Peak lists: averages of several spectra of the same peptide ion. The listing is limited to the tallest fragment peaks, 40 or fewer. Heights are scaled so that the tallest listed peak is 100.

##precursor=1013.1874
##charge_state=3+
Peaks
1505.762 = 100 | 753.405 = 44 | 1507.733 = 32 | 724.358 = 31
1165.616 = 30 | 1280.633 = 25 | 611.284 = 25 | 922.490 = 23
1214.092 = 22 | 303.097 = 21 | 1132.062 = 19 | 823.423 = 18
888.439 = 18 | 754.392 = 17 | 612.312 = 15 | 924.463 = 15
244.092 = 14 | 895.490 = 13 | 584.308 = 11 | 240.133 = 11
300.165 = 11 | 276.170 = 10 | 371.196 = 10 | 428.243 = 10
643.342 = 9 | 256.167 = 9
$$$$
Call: AALDQLYSQLSNLDPKDGSVVVLGYTDR, 90%
Modified residues: none
Chemical formula: C133H213N35O46
Matched intensity: 73%
Backbone bonds with an ion: 12 of 27
Protein match: Outer membrane protein A (ompA, P0A910)
Protein's organism: Escherichia coli
Stretches of unproven order: A1-L3, Q5-L6, S8-S11, N12-D14, P15-K16, G18-V20, G24-R28
Ion assignments: DQ internal (244.092), b3 (256.167), b4 (371.196), LSNL internal (428.243), y5 (611.284), b6 (612.312), y6 (724.358), y14(2+) (753.405), y7 (823.423), y8 (922.490), y17(2+) (924.463), y21(2+) (1132.062), y11 (1165.616), b23(2+) (1214.092), y12 (1280.633), y14 (1505.762)

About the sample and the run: Sample organism: Escherichia coli. The experiment used HCD for fragmentation.